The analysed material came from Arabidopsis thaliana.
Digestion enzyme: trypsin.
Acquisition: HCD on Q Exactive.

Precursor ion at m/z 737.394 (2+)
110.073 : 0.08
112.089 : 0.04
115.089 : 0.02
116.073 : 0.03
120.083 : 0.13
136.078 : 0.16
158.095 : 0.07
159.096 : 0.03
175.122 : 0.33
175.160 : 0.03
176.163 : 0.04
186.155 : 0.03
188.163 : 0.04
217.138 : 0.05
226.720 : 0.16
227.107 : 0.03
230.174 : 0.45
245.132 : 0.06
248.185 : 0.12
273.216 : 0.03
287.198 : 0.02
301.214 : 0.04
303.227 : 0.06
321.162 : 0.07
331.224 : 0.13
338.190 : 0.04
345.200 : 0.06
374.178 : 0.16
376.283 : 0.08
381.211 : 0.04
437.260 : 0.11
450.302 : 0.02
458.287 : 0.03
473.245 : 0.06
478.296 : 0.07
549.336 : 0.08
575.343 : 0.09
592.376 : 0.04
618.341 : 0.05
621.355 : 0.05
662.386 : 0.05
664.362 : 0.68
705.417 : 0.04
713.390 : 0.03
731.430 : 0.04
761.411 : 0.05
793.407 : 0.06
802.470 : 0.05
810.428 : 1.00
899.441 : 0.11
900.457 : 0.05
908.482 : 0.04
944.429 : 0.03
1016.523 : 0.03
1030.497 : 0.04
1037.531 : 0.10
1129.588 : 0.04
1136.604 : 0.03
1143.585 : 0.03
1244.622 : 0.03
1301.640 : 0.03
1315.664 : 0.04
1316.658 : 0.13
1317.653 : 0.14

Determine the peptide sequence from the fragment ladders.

At charge 2+, a precursor m/z of 737.394 gives a neutral mass of 1472.773 Da.

y ions read from the C-terminal end; the starting point is water plus a proton (19.018):
y1 175.122: +156.104 = R
y2 338.190: +163.068 = Y
y3 437.260: +99.070 = V
y? 810.428: +373.168 = a gap, left open
Going from the last y ion to the whole peptide (MH+): 663.35 = a gap, left open

Starting from a proton (1.007), the b series reads from the N-terminus:
b1 331.224: +330.217 = T with the terminal +229.16
b2 478.296: +147.072 = F
b3 549.336: +71.040 = A
b4 664.362: +115.026 = D
b5 761.411: +97.049 = P
b6 908.482: +147.071 = F
b7 1037.531: +129.049 = E
b8 1136.604: +99.073 = V
Mass difference, last b ion to MH+ minus H2O: 319.17 = maybe R + Y; order not shown

Sequence matched: [+229.1629]-TFADPFEVYR (theoretical mass 1472.750 Da).

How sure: near certain
Identified fragments: 112.09 immonium R-17, 120.08 immonium F, 136.08 immonium Y, 158.10 y1-17, 175.12 y1, 217.14 int. PF-28, 230.17 tag ion, 245.13 int. PF, 303.23 a1, 321.16 y2-17, 331.22 b1, 338.19 y2, 374.18 int. PFE, 437.26 y3, 450.30 a2, 473.25 int. PFEV, 478.30 b2, 549.34 b3, 664.36 b4, 761.41 b5, 793.41 y6-17, 810.43 y6, 908.48 b6, 1037.53 b7, 1136.60 b8